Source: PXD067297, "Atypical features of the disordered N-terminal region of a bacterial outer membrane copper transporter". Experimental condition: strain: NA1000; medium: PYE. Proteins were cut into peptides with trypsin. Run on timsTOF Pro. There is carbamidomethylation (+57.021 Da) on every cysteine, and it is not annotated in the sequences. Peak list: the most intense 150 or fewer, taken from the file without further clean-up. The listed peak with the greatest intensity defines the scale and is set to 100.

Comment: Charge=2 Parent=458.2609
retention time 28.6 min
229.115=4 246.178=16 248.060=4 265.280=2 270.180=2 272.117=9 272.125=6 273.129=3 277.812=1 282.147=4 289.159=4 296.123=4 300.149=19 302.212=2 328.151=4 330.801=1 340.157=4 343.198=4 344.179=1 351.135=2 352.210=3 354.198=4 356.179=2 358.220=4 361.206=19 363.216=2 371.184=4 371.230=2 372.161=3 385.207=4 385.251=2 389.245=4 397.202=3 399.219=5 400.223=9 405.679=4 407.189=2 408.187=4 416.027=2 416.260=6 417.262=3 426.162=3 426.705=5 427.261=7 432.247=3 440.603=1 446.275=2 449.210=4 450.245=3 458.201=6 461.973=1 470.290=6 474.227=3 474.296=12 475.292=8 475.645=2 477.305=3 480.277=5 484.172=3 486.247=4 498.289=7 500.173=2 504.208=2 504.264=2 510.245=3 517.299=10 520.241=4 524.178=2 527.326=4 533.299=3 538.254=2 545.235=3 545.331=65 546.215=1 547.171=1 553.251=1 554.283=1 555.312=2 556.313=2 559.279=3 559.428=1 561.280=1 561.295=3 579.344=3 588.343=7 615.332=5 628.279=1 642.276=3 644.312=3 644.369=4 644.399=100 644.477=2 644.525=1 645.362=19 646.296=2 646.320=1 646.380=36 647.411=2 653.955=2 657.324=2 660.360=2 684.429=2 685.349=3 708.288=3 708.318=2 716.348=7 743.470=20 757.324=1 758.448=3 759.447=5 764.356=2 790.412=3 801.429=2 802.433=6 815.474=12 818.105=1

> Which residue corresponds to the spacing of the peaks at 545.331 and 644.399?
Spacing 99.068 -> valine (V), residue mass 99.068.

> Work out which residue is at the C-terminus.
The residue is lysine (K).

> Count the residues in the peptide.
Residues: 9.

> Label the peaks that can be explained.
246.178 [y2]; 270.180 [int(VVA)]; 272.125 [b3]; 343.198 [y3-H2O]; 344.179 [y3-NH3]; 361.206 [y3]; 385.207 [int(DVVA)]; 474.296 [y4]; 527.326 [y5-H2O]; 545.331 [y5]; 555.312 [b6]; 644.399 [y6]; 743.470 [y7]

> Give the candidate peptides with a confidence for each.
GDVVALDVK, near certain

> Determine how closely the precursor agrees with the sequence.
Calculated m/z: 458.2609; error: -0.1 ppm.

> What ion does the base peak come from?
Identity of m/z 644.399: y6 - the last 6 residues (VALDVK), charge 1+.

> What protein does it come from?
Co-chaperonin GroES (groES, B8H164), residues 52 to 60.